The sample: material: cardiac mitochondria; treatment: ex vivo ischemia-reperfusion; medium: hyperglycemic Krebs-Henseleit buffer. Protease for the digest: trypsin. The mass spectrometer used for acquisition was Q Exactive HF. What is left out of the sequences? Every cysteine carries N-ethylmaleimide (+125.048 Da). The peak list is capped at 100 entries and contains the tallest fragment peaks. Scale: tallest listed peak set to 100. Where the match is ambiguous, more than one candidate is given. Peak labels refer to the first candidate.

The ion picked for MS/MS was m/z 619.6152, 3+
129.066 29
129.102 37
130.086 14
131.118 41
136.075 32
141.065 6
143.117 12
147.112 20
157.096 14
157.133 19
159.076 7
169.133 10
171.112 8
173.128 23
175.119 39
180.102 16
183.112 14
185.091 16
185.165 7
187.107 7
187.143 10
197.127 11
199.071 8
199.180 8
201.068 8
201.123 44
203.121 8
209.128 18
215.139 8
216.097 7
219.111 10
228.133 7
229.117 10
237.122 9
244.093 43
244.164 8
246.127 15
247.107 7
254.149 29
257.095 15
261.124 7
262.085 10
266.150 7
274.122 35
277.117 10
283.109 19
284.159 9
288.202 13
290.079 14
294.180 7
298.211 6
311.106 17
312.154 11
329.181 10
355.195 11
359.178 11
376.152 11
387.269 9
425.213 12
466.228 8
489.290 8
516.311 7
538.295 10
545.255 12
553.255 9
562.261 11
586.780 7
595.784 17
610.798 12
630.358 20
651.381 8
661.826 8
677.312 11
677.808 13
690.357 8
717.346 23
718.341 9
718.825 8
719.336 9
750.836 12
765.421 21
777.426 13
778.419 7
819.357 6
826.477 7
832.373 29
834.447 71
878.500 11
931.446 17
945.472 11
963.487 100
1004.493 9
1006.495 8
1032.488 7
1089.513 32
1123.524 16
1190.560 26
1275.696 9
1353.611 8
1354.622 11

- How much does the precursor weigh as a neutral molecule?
  Computed: 1855.824 Da. Method: (m/z − 1.00728) × 3.

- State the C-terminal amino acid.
  Lysine [K].

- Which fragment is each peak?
  y1 +K	147.112
y3 +WR	489.290
y4 +C	717.346
y4++	359.178
y5 +D	832.373
y6 +V	931.446
y6++	466.228
y7 +T	1032.488
y8 +G	1089.513
y8++	545.255
y9 +T	1190.560
y9++	595.784
y10 +Y	1353.611
y10++	677.312
y11++ +M[Oxidation]	750.836
b2 +GA	129.066
b3 +D	244.093
y1-H2O	129.102
y1-NH3	130.086
y9-H2O++	586.780
a3	216.097
int(DIM[Oxidation])	376.152
Imm-Y	136.075
y10++ M+1	677.808
y10 M+1	1354.622

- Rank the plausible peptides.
  GADIM[Oxidation]YTGTVDCWRK (confident, 99%)